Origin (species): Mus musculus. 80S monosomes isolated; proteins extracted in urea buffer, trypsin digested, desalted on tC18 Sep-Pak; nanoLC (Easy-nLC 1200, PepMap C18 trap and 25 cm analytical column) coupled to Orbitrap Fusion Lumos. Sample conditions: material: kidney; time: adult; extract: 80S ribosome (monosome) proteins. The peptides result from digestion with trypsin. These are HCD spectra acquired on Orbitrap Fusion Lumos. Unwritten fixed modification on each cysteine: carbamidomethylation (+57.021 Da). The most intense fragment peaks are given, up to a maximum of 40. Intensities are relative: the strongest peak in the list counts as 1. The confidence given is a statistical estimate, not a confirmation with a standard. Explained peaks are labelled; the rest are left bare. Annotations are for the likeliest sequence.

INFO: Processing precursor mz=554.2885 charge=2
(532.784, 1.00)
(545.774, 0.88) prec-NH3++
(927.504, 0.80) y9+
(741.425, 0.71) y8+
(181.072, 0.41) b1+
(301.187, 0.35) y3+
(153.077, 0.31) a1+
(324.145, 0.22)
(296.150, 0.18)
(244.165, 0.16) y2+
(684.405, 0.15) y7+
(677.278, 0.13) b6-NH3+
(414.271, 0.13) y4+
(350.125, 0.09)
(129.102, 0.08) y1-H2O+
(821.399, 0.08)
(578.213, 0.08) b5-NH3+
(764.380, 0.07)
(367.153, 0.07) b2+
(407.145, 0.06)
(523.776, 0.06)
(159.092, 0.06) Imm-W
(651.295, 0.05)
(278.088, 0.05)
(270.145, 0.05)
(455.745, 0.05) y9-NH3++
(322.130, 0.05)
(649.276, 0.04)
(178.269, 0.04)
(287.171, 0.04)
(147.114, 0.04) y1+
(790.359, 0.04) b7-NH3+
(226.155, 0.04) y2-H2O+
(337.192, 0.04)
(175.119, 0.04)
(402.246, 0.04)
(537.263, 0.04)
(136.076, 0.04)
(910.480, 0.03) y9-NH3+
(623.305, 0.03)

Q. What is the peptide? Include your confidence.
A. {"(+43.01)-HWGGNVLGPK": 0.90}

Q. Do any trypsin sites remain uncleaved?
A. No, none.

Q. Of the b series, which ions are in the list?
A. b1 and b2.

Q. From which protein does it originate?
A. Large ribosomal subunit protein eL8 (Rpl7a, P12970), residues 236 to 245; the same sequence is also encoded elsewhere (other genes: 1).